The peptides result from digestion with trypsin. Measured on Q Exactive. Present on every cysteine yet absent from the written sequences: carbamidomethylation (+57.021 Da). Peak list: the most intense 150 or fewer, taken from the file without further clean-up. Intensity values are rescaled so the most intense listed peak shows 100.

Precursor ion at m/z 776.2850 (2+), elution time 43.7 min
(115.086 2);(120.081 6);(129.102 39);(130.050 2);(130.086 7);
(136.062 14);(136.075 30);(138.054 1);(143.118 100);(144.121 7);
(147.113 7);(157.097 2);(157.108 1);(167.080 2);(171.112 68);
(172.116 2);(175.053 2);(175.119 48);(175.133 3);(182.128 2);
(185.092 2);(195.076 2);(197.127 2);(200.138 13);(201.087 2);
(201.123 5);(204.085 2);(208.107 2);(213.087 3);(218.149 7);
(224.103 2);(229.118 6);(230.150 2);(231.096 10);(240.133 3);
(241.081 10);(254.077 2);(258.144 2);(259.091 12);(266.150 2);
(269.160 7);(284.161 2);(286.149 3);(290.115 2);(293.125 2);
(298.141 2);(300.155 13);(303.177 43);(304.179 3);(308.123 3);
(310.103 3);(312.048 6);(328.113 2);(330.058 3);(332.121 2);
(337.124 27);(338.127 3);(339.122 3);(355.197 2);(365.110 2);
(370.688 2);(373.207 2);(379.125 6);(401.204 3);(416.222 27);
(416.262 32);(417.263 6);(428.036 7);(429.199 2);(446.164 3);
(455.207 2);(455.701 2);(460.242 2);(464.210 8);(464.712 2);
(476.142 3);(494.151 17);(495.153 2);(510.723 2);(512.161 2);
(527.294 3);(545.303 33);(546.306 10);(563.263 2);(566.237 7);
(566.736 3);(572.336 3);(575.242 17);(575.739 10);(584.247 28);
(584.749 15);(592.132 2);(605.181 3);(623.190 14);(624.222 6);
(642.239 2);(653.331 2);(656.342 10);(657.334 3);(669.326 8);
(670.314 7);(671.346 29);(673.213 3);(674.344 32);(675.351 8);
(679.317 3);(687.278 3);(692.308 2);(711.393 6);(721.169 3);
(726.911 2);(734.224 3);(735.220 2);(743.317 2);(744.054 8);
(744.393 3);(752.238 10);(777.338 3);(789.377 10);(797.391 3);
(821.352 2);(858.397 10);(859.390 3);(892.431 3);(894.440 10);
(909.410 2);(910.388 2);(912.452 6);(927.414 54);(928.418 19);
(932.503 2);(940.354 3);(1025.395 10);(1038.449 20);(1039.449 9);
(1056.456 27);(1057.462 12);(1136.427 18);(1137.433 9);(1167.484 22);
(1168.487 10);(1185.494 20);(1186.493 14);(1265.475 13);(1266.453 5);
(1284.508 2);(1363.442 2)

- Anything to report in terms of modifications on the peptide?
  Yes. Present: phosphorylation on S5 and phosphorylation on S6.

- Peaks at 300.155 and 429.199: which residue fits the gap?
  For a gap of 129.044, the match is glutamate (E), with residue mass 129.043.

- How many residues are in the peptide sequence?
  Length: 12 residues.

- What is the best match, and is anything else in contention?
  AVEES[+79.9663]S[+79.9663]DEELQR
How sure: high

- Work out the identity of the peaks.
  * 175.119 = y1+
* 303.177 = y2+
* 416.262 = y3+
* 545.303 = y4+
* 674.344 = y5+
* 789.377 = y6+
* 171.112 = b2+
* 300.155 = b3+
* 429.199 = b4+
* 157.108 = y1-H2O+
* 286.149 = y2-NH3+
* 527.294 = y4-H2O+
* 858.397 = y7-H3PO4+
* 1025.395 = y8-H3PO4+
* 1363.442 = y10-H2O+
* 642.239 = y10-H3PO4++
* 143.118 = a2+
* 401.204 = a4+
* 144.121 = a2+ isotope
* 172.116 = b2+ isotope
* 304.179 = y2+ isotope
* 417.263 = y3+ isotope
* 546.306 = y4+ isotope
* 675.351 = y5+ isotope

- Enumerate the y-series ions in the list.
  y1, y2, y3, y4, y5 and y6.